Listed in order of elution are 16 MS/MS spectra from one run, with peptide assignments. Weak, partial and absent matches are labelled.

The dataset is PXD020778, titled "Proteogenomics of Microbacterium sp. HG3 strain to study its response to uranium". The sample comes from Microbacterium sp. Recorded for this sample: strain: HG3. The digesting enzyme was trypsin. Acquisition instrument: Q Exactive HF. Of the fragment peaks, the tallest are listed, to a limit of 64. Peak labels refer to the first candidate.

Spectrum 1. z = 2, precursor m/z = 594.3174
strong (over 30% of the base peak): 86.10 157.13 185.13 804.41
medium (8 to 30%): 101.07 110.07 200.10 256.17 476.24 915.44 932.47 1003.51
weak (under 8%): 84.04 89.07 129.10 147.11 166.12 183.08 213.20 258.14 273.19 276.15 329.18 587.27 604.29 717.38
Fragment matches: 147.11 (y1 +K) | 276.15 (y2 +E) | 476.24 (y4 +AQ(deam)) | 604.29 (y5 +Q) | 717.38 (y6 +L) | 804.41 (y7 +S) | 932.47 (y8 +Q) | 1003.51 (y9 +A) | 185.13 (b2 +AL) | 256.17 (b3 +A) | 129.10 (y1-H2O) | 258.14 (y2-H2O) | 587.27 (y5-NH3) | 915.44 (y8-NH3) | 157.13 (a2) | 200.10 (AQ internal) | 329.18 (QSL internal) | 84.04 (Imm-E-H2O) | 86.10 (Imm-L/I) | 101.07 (Imm-Q)
Plausible peptides:
- ALAQSLQAQ(deam)EK, 98%
Mods: deamidation on Q9
Elemental formula: C50H86N14O19
Backbone bonds with an ion: 8 of 10

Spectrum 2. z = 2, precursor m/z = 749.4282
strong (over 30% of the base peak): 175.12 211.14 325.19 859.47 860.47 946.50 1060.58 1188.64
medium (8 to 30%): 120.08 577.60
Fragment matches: 175.12 (y1 +R) | 859.47 (y9) | 946.50 (y10 +S) | 211.14 (b2 +LP) | 325.19 (PVGA internal) | 860.47 (y9 isotope)
Plausible peptides:
- LPVGALSPAAATTTAR via the M+1 peak, 90%
Mods: none
Elemental formula: C65H113N19O21
Backbone bonds with an ion: 4 of 15

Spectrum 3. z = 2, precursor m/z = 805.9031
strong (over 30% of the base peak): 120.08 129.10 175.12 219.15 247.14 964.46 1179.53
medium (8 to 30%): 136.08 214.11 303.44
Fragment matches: 175.12 (y1 +R) | 964.46 (y9) | 1179.53 (y11 +TN) | 247.14 (b2 +VF) | 219.15 (a2) | 120.08 (Imm-F)
Plausible peptides:
- VFLATNSAWGESATR via the M+1 peak, 80%
- something unlisted, 20%

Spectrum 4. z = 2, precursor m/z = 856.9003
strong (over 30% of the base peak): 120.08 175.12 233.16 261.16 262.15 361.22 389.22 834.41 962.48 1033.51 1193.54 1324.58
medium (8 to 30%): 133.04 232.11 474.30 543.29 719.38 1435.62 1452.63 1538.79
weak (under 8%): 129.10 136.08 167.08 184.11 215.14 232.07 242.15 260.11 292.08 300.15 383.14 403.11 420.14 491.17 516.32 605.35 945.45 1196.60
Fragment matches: 175.12 (y1 +R) | 262.15 (y2 +S) | 361.22 (y3 +V) | 474.30 (y4 +I) | 605.35 (y5 +M) | 719.38 (y6 +N) | 834.41 (y7 +D) | 962.48 (y8 +Q) | 1033.51 (y9 +A) | 1193.54 (y10 +C(cam)) | 1324.58 (y11 +M) | 1452.63 (y12 +Q) | 261.16 (b2 +FL) | 389.22 (b3 +Q) | 945.45 (y8-NH3) | 1435.62 (y12-NH3) | 233.16 (a2) | 232.07 (C(cam)A internal) | 232.11 (QM-CO internal) | 242.15 (LQ internal) | 260.11 (QM internal) | 292.08 (MC(cam) internal) | 420.14 (QMC(cam) internal) | 120.08 (Imm-F) | 133.04 (Imm-C(cam))
Plausible peptides:
- FLQMC(cam)AQDNMIVSR, 99%
Mods: carbamidomethylation on C5
Elemental formula: C71H117N21O22S3
Backbone bonds with an ion: 12 of 13

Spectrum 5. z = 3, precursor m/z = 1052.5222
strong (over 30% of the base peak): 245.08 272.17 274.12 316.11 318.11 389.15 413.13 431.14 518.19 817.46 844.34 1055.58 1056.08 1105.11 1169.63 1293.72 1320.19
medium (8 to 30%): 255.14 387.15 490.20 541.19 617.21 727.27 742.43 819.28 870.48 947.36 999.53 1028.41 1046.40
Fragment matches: 272.17 (y2 +PR) | 742.43 (y7) | 870.48 (y8 +Q) | 1293.72 (y12) | 817.46 (y15++ +PSR) | 1055.58 (y19++) | 1105.11 (y20++ +V) | 1169.63 (y21++ +Q(deam)) | 274.12 (b3 +AMA) | 389.15 (b4 +D) | 518.19 (b5 +E) | 947.36 (b9) | 1046.40 (b10 +V) | 255.14 (y2-NH3) | 1028.41 (b10-H2O) | 490.20 (a5) | 245.08 (DE internal) | 316.11 (ADE internal) | 318.11 (MAD internal) | 1056.08 (y19++ isotope)
Plausible peptides:
- AMADENGEQ(deam)VLEAYPSRPVQVQGLNSVPR, 50%
- AMADEN(deam)GEQVLEAYPSRPVQVQGLNSVPR, 30%
- something unlisted, 20%
Same sequence; the site is what is uncertain.

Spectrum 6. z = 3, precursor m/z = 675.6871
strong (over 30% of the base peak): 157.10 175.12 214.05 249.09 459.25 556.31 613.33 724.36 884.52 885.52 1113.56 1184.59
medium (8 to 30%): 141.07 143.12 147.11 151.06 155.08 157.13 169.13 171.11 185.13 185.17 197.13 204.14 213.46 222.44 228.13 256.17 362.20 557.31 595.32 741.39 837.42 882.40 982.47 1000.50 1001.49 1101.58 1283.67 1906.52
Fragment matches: 147.11 (y1 +K) | 204.14 (y2 +G) | 362.20 (y4 +GT) | 459.25 (y5 +P) | 556.31 (y6 +P) | 741.39 (y8 +QG) | 157.10 (b2 +GV) | 613.33 (b6) | 837.42 (b8 +HS) | 1113.56 (b10 +YL) | 1184.59 (b11 +A) | 1283.67 (b12 +V) | 595.32 (y7-H2O) | 724.36 (y8-NH3) | 982.47 (b9-H2O) | 143.12 (AV-CO internal) | 155.08 (GP internal) | 157.13 (LA-CO internal) | 171.11 (AV internal) | 185.13 (LA internal) | 228.13 (VQ internal)
Plausible peptides:
- GVLDLDHSYLAVQGPPGTGK via the M+1 peak, 99%
Mods: none
Elemental formula: C90H142N24O29
Backbone bonds with an ion: 11 of 19

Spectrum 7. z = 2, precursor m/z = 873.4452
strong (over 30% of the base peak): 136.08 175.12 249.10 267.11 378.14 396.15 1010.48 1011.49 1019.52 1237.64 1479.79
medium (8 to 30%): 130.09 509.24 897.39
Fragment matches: 175.12 (y1 +R) | 897.39 (y7) | 1010.48 (y8 +L) | 267.11 (b2 +EH) | 396.15 (b3 +E) | 509.24 (b4 +L) | 249.10 (b2-H2O) | 378.14 (b3-H2O) | 136.08 (Imm-Y) | 1011.49 (y8 isotope)
Plausible peptides:
- EHELLLLSDEIYDR via the M+1 peak, 90%
Mods: none
Elemental formula: C77H121N19O27
Backbone bonds with an ion: 6 of 13

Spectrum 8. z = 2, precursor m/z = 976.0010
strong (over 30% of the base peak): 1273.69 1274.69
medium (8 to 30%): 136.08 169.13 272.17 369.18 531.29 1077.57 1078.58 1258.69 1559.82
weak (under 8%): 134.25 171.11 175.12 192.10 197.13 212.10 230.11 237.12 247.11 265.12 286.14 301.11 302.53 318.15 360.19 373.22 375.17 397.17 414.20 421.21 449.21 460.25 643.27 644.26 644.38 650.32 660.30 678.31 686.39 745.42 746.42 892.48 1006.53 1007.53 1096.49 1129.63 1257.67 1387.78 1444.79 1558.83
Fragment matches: 175.12 (y1 +R) | 272.17 (y2 +P) | 373.22 (y3 +T) | 460.25 (y4 +S) | 531.29 (y5 +A) | 644.38 (y6 +I) | 745.42 (y7 +T) | 892.48 (y8 +F) | 1006.53 (y9 +N) | 1077.57 (y10 +A) | 1273.69 (y12 +PV) | 1558.83 (y15 +N(deam)GL) | 265.12 (b2 +YT) | 678.31 (b6) | 247.11 (b2-H2O) | 375.17 (b3-H2O) | 660.30 (b6-H2O) | 237.12 (a2) | 650.32 (a6) | 286.14 (N(deam)GL internal) | 301.11 (QN(deam)G internal) | 414.20 (QN(deam)GL internal) | 136.08 (Imm-Y) | 1078.58 (y10 isotope)
Plausible peptides:
- YTQN(deam)GLPVANFTIASTPR, 70%
- something unlisted, 30%

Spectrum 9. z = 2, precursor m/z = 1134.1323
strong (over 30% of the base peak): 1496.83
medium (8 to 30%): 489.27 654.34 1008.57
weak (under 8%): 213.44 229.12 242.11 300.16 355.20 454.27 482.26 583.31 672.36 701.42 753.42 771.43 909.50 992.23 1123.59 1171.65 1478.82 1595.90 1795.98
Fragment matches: 489.27 (y5) | 701.42 (y7 +LV) | 1496.83 (y15) | 1595.90 (y16 +V) | 1795.98 (y18 +EA) | 672.36 (b7) | 771.43 (b8 +V) | 1478.82 (y15-H2O) | 242.11 (b3-H2O) | 355.20 (b4-H2O) | 454.27 (b5-H2O) | 583.31 (b6-H2O) | 654.34 (b7-H2O) | 753.42 (b8-H2O) | 300.16 (VEA internal)
Plausible peptides:
- ATSIVEAVPEVAGQTILVN(deam)GVAK, 80%
- something unlisted, 20%

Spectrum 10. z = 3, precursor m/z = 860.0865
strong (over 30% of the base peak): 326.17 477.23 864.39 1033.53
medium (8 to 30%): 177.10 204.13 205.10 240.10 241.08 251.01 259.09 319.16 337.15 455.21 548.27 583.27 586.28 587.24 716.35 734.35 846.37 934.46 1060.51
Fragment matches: 204.13 (y2 +GK) | 319.16 (y3 +N(deam)) | 477.23 (y5 +GT) | 548.27 (y6 +A) | 734.35 (y7 +W) | 934.46 (y9 +SI) | 1033.53 (y10 +V) | 864.39 (b7) | 1060.51 (b9 +PV) | 716.35 (y7-H2O) | 337.15 (b3-NH3) | 587.24 (b5-NH3) | 846.37 (b7-H2O) | 241.08 (EE-H2O internal) | 259.09 (EE internal) | 326.17 (PVE internal) | 455.21 (PVEE internal)
Plausible peptides:
- QPQYSPYPVEEQVVSIWAGTN(deam)GK, 90%
Mods: deamidation on N21
Elemental formula: C117H172N28O38
Backbone bonds with an ion: 9 of 22

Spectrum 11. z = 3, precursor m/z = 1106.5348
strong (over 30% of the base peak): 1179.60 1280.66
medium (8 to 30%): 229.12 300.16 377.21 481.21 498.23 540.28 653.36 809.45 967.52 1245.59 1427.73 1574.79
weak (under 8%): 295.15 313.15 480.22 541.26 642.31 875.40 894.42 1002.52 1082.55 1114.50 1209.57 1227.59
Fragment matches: 377.21 (y3 +TTR) | 540.28 (y4 +Y) | 653.36 (y5 +L) | 809.45 (y7 +GV) | 967.52 (y9 +GT) | 1082.55 (y10 +D) | 1179.60 (y11 +P) | 1280.66 (y12 +T) | 1427.73 (y13 +F) | 1574.79 (y14 +F) | 229.12 (b2 +DL) | 300.16 (b3 +A) | 1245.59 (b12) | 541.26 (b6-H2O) | 642.31 (b7-H2O) | 1114.50 (b11-H2O) | 1227.59 (b12-H2O) | 295.15 (FF internal) | 313.15 (PNT internal) | 498.23 (PNTGGA internal)
Plausible peptides:
- DLATGTTLDDEIPNTGGAFFTPDGTGVLYTTR via the M+1 peak, 85%
- DLATGTTLDDEIPN(deam)TGGAFFTPDGTGVLYTTR, 5%
A deamidated peptide is hard to tell from a heavier isotope of the unmodified one.
Mods: none
Elemental formula: C145H222N36O53
Backbone bonds with an ion: 13 of 31

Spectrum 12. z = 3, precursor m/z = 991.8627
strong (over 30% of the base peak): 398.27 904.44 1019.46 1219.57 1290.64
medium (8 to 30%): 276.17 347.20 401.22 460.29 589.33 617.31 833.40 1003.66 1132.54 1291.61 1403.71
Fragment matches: 276.17 (y2 +TR) | 347.20 (y3 +A) | 460.29 (y4 +L) | 589.33 (y5 +E) | 833.40 (y7 +ED) | 904.44 (y8 +A) | 1019.46 (y9 +D) | 1132.54 (y10 +L) | 1219.57 (y11 +S) | 1290.64 (y12 +A) | 1403.71 (y13 +L) | 398.27 (b4) | 401.22 (VPFG internal)
Plausible peptides:
- KVAVPFGVTDLAQTAALASLDAEDELATR via the M+1 peak, 90%
Mods: none
Elemental formula: C130H214N34O45
Backbone bonds with an ion: 12 of 28

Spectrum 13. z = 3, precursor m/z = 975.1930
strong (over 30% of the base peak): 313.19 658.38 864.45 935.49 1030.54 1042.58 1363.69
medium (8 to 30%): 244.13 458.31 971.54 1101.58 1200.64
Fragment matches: 658.38 (y6) | 971.54 (y9 +DVV) | 1042.58 (y10 +A) | 313.19 (b3 +AQL) | 244.13 (VGS internal)
Plausible peptides:
- AQLVGSMNAGVNGLIAGVDLADVVPESVVK via the M+1 peak, 45%
- AQLVGSMNAGVN(deam)GLIAGVDLADVVPESVVK, 10%
- something unlisted, 45%
A deamidated peptide is hard to tell from a heavier isotope of the unmodified one.

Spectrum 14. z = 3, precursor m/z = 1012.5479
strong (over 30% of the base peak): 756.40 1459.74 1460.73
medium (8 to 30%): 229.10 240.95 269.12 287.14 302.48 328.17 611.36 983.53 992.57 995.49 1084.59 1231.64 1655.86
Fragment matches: 756.40 (y6) | 983.53 (y9 +GAV) | 1084.59 (y10 +T) | 1231.64 (y11 +F) | 1459.74 (y13 +PM) | 1655.86 (y15 +PV) | 287.14 (b3 +AQS) | 269.12 (b3-H2O) | 992.57 (b10-H2O) | 229.10 (PM internal) | 328.17 (PMV internal) | 611.36 (PMVVAL internal)
Plausible peptides:
- AQSIPMVVALIAGQPVPMFTGAVPEQQVR via the M+1 peak, 90%
Mods: none
Elemental formula: C136H224N36O38S2
Backbone bonds with an ion: 7 of 28

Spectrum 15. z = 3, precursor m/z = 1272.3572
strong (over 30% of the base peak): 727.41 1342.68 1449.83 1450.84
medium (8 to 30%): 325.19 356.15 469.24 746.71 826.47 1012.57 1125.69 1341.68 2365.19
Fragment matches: 727.41 (y7) | 826.47 (y8 +V) | 1012.57 (y10 +SV) | 1449.83 (y14) | 1341.68 (b12) | 325.19 (PVQ internal) | 356.15 (PEE internal) | 1342.68 (b12 isotope) | 1450.84 (y14 isotope)
Plausible peptides:
- RDWLLESGAELAPEELIIADAAPVQISVVPAAIAER via the M+2 peak, 60%
- something unlisted, 40%

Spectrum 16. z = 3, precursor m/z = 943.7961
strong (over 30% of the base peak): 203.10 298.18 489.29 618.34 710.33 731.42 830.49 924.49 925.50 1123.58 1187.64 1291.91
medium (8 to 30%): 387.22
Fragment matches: 489.29 (y3 +WRK) | 618.34 (y4 +E) | 731.42 (y5 +I) | 830.49 (y6 +V) | 1187.64 (y9 +DEI) | 710.33 (b6)
Plausible peptides:
- FKDGFDPDEVDDFLDEIVIEWRK via the M+2 peak, 90%
Mods: none
Elemental formula: C130H187N29O42
Backbone bonds with an ion: 6 of 22